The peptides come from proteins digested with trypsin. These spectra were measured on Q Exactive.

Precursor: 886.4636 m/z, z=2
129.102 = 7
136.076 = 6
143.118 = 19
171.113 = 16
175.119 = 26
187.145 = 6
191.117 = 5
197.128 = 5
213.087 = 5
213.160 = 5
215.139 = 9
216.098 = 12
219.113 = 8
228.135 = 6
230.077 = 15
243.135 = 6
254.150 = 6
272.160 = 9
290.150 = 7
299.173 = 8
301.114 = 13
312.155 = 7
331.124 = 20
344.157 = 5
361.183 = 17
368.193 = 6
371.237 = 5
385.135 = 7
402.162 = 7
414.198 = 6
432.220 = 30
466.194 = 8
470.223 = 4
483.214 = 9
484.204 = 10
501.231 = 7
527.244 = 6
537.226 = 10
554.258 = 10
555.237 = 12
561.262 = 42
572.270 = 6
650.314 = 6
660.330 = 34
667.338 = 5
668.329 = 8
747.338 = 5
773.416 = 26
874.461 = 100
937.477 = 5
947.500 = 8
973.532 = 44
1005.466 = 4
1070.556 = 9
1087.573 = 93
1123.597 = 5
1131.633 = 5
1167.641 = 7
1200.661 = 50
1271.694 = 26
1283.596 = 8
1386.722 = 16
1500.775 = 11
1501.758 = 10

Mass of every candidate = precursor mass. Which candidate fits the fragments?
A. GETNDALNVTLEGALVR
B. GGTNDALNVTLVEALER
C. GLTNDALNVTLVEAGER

C

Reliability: very strong
Fragment annotation: 175.119 is y1; 361.183 is y3; 432.220 is y4; 561.262 is y5; 660.330 is y6; 773.416 is y7; 874.461 is y8; 973.532 is y9; 1087.573 is y10; 1200.661 is y11; 1271.694 is y12; 1386.722 is y13; 1500.775 is y14; 171.113 is b2; 272.160 is b3; 501.231 is b5; 572.270 is b6; 344.157 is y3-NH3; 1070.556 is y10-NH3; 254.150 is b3-H2O; 368.193 is b4-H2O; 483.214 is b5-H2O; 484.204 is b5-NH3; 554.258 is b6-H2O; 555.237 is b6-NH3; 667.338 is b7-H2O; 668.329 is b7-NH3; 143.118 is a2; 187.145 is int LT-CO; 197.128 is int LT-H2O; 213.160 is int LV; 215.139 is int LT; 216.098 is int TN; 228.135 is int LN; 230.077 is int ND; 299.173 is int ALN; 301.114 is int NDA; 331.124 is int TND; 402.162 is int TNDA; 414.198 is int NDAL